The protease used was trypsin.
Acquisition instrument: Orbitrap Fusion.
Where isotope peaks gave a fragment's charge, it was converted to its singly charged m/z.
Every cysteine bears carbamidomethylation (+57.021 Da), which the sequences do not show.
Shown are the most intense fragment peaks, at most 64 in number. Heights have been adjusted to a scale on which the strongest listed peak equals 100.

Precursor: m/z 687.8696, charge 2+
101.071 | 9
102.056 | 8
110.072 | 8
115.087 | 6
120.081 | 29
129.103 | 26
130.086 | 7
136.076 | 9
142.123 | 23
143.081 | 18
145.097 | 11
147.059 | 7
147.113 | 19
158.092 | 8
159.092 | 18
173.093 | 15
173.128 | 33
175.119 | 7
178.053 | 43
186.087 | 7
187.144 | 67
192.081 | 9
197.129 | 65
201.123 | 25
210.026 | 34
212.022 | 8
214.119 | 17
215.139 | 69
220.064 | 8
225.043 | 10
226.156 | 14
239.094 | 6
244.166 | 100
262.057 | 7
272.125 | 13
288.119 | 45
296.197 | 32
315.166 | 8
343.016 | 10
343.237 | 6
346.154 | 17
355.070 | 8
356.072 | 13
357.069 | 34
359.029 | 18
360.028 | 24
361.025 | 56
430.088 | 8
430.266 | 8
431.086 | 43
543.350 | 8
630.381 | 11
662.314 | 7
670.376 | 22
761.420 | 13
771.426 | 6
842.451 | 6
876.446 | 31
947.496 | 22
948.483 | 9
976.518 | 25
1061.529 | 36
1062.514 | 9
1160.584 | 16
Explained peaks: 147.113 -> y1; 244.166 -> y2; 343.237 -> y3; 430.266 -> y4; 543.350 -> y5; 630.381 -> y6; 761.420 -> y7; 876.446 -> y8; 947.496 -> y9; 1061.529 -> y10; 1160.584 -> y11; 215.139 -> b2; 129.103 -> y1-H2O; 130.086 -> y1-NH3; 226.156 -> y2-H2O; 197.129 -> b2-H2O; 296.197 -> b3-H2O; 187.144 -> a2; 315.166 -> TVN internal
Best hit: ITVNADMSLSVPK
Match probability: 0.99
Modifications: none; Molecular formula: C59H103N15O20S; Theoretical neutral mass: 1373.7225 Da; Bond coverage: 11 of 12; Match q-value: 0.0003; Observed mass: 1373.725 Da; Order taken from the database: I1-T2